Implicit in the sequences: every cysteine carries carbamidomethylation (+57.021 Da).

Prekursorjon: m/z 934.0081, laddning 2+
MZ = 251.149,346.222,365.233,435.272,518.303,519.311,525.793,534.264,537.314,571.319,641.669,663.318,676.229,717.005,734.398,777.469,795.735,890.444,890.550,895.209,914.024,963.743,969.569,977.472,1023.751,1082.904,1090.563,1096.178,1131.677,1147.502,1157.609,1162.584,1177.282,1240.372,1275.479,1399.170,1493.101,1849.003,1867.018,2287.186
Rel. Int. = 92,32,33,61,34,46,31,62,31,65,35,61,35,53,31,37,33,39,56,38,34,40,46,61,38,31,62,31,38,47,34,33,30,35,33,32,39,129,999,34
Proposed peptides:
  HLIATQLLSNLEDIMR [0.90]
Calculated monoisotopic mass: 1866.0033 Da; Precursor mass error: -0.9 ppm; Share of listed intensity explained: 60%; Cleavages seen: 7 of 15; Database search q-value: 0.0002; Taxon: Homo sapiens; Measured neutral mass: 1866.002 Da
What each peak is:
* 251.149 = b2
* 346.222 = b3-18
* 435.272 = b4
* 518.303 = b5-18
* 534.264 = y4
* 537.314 = b10-18^2
* 663.318 = y5
* 777.469 = b7
* 890.444 = y7
* 890.550 = b8
* 977.472 = y8
* 1090.563 = y9
* 1867.018 = prec

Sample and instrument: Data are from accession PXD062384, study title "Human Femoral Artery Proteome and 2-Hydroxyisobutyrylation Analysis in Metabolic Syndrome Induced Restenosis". Sample species: Homo sapiens. The digestion used trypsin. Instrument for these spectra: timsTOF Pro. Peaks come from MaxQuant's processed lists, in which most multiply charged fragments are given as 1+.